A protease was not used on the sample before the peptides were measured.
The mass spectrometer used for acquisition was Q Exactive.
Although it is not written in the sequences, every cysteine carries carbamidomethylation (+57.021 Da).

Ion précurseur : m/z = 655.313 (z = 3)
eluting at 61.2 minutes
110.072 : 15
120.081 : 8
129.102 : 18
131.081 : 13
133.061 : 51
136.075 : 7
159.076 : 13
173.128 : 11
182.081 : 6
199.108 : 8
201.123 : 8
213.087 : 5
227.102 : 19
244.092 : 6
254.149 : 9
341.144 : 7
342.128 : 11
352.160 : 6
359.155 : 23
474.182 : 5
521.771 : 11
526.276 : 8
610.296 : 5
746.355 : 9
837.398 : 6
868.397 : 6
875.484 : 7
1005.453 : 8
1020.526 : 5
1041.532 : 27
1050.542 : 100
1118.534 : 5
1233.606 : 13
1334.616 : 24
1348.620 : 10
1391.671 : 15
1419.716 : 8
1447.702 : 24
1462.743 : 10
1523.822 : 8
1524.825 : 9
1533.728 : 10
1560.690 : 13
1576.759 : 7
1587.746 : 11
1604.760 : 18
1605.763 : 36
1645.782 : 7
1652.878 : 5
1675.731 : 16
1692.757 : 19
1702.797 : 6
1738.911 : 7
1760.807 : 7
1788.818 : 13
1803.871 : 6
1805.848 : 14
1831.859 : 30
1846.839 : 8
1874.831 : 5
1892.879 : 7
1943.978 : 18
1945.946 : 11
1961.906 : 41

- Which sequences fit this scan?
  ASLSELHCDKLHVDPEN (0.99)

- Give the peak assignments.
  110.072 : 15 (H immonium)
120.081 : 8 (?)
129.102 : 18 (?)
131.081 : 13 (a2)
133.061 : 51 (y1)
136.075 : 7 (?)
159.076 : 13 (b2)
173.128 : 11 (?)
182.081 : 6 (?)
199.108 : 8 (?)
201.123 : 8 (?)
213.087 : 5 (?)
227.102 : 19 (?)
244.092 : 6 (y2-18)
254.149 : 9 (b3-18)
341.144 : 7 (y3-18)
342.128 : 11 (y3-17)
352.160 : 6 (int. HVD)
359.155 : 23 (y3)
474.182 : 5 (y4)
521.771 : 11 (?)
526.276 : 8 (?)
610.296 : 5 (?)
746.355 : 9 (?)
837.398 : 6 (?)
868.397 : 6 (?)
875.484 : 7 (?)
1005.453 : 8 (?)
1020.526 : 5 (?)
1041.532 : 27 (?)
1050.542 : 100 (?)
1118.534 : 5 (?)
1233.606 : 13 (?)
1334.616 : 24 (?)
1348.620 : 10 (?)
1391.671 : 15 (b12)
1419.716 : 8 (?)
1447.702 : 24 (?)
1462.743 : 10 (?)
1523.822 : 8 (?)
1524.825 : 9 (?)
1533.728 : 10 (?)
1560.690 : 13 (?)
1576.759 : 7 (?)
1587.746 : 11 (b14-18)
1604.760 : 18 (?)
1605.763 : 36 (b14)
1645.782 : 7 (?)
1652.878 : 5 (?)
1675.731 : 16 (y14-17)
1692.757 : 19 (y14)
1702.797 : 6 (?)
1738.911 : 7 (?)
1760.807 : 7 (?)
1788.818 : 13 (y15-17)
1803.871 : 6 (a16)
1805.848 : 14 (y15)
1831.859 : 30 (b16)
1846.839 : 8 (?)
1874.831 : 5 (?)
1892.879 : 7 (y16)
1943.978 : 18 (?)
1945.946 : 11 (?)
1961.906 : 41 (?)

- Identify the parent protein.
  Hemoglobin subunit beta-2 (Hbb-b2, P02089), residues 87 to 103 (not unique: other genes encoding it, 6).

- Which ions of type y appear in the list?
  y1, y3, y4, y14, y15 and y16.

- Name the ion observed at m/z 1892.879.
  It is y16 at m/z 1892.879: the last 16 residues (SLSELHCDKLHVDPEN), charge 1+.